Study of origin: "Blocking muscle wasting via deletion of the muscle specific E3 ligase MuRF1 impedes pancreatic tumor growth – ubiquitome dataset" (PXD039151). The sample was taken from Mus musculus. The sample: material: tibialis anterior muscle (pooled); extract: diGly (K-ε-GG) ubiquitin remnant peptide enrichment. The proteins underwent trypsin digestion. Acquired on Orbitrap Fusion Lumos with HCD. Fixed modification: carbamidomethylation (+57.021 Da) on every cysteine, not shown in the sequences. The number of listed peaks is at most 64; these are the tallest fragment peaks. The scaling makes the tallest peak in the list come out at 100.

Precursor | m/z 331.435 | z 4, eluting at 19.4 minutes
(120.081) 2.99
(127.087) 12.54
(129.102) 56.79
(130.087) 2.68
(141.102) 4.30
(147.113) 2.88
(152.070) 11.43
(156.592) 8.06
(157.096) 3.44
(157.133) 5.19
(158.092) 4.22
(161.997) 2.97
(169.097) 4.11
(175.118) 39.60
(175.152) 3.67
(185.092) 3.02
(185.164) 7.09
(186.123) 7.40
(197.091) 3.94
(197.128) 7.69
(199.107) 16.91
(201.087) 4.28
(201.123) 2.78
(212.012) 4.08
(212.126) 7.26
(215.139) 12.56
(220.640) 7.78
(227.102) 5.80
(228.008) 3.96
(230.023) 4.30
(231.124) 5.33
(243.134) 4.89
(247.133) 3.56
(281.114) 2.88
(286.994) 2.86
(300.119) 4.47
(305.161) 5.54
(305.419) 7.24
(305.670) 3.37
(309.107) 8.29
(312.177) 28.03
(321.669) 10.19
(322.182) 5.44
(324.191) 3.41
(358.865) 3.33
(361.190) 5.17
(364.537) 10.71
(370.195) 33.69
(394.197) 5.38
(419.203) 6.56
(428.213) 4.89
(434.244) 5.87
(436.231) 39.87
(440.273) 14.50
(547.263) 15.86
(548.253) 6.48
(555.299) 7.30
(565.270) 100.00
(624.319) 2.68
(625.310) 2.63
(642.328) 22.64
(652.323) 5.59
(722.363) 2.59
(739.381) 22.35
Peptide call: NVEIKPSDKHR, probability 99%
Modified residues: none
Formula: C56H95N19O18
Monoisotopic mass: 1321.7102 Da
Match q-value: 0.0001
Source protein: Titin (Ttn, A2ASS6)
Residues: 2837-2847
Taxon: Mus musculus
Ions assigned:
y2(2+) 156.592
y1-NH3 158.092
y1 175.118
a2 186.123
b2-NH3 197.091
y3-NH3(2+) 212.126
y3(2+) 220.640
y6(3+) 247.133
internal PSD 300.119
y2 312.177
y5(2+) 321.669
y6-H2O(2+) 361.190
y6(2+) 370.195
internal KPSD 428.213
y7(2+) 434.244
y3 440.273
y4 555.299
internal PSDKH 565.270
y5-H2O 624.319
y5-NH3 625.310
y5 642.328
y6-NH3 722.363
y6 739.381